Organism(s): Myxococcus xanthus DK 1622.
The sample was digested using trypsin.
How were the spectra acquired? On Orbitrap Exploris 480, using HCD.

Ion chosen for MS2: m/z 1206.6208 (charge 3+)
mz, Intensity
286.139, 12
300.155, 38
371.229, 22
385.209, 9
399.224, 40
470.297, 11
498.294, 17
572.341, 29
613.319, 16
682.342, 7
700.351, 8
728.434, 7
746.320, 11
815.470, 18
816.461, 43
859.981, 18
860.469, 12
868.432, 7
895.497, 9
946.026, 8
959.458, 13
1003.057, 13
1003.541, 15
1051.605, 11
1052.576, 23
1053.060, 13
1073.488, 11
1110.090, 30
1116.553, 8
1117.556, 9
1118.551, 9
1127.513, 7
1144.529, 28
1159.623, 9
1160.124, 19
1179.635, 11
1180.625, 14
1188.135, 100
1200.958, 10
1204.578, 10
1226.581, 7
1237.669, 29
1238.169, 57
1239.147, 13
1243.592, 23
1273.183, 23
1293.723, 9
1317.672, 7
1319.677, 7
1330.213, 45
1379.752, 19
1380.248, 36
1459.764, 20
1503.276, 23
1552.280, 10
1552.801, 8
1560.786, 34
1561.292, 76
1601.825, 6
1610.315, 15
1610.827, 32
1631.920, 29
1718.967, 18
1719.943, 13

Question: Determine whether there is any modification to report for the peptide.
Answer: The answer is yes: carbamidomethylation on C8.

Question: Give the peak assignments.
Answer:
m/z 572.34: y6
m/z 728.43: y8 +GV
m/z 815.47: y9 +S
m/z 1051.61: y11 +HV
m/z 1180.63: y12 +E
m/z 1293.72: y13 +L
m/z 1631.92: y16 +PQL
m/z 816.46: y16^2
m/z 1718.97: y17 +S
m/z 859.98: y17^2
m/z 895.50: y18^2 +A
m/z 946.03: y19^2 +T
m/z 1003.06: y20^2 +N
m/z 1052.58: y21^2 +V
m/z 1110.09: y22^2 +D
m/z 1159.62: y23^2 +V
m/z 1188.14: y24^2 +G
m/z 1237.67: y25^2 +V
m/z 1273.18: y26^2 +A
m/z 1330.21: y27^2 +N
m/z 1379.75: y28^2 +V
m/z 1459.76: y29^2 +C(+57.02)
m/z 1503.28: y30^2 +S
m/z 1560.79: y31^2 +D
m/z 1610.32: y32^2 +V
m/z 300.16: b3 +LGE
m/z 399.22: b4 +V
m/z 498.29: b5 +V
m/z 613.32: b6 +D
m/z 700.35: b7 +S
m/z 959.46: b9 +C(+57.02)V
m/z 1073.49: b10 +N
m/z 1144.53: b11 +A
m/z 1243.59: b12 +V
m/z 1552.28: b31^2
m/z 1179.64: y24-17^2
m/z 1601.83: y32-17^2
m/z 682.34: b7-18
m/z 1127.51: b11-17
m/z 1226.58: b12-17
m/z 371.23: a4
m/z 470.30: a5
m/z 1200.96: prec-17^3
m/z 286.14: int(GEV)
m/z 385.21: int(GEVV)
m/z 1160.12: y23^2+i
m/z 1238.17: y25^2+i
m/z 1380.25: y28^2+i
m/z 1561.29: y31^2+i
m/z 1610.83: y32^2+i

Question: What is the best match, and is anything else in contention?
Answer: LGEVVDSC(+57.02)VNAVGVDVNTASPQLLEHVSGVGPSLAK
Probability: 99%

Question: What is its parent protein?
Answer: S1 RNA binding domain protein (MXAN_1391, Q1DCH5), residues 476 to 511.

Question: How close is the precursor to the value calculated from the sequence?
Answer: The theoretical value, m/z 1206.6208, yields a relative error of 0.0 ppm.

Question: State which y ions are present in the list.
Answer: y6, y8, y9, y11, y12, y13, y16, y17, y18, y19, y20, y21, y22, y23, y24, y25, y26, y27, y28, y29, y30, y31 and y32.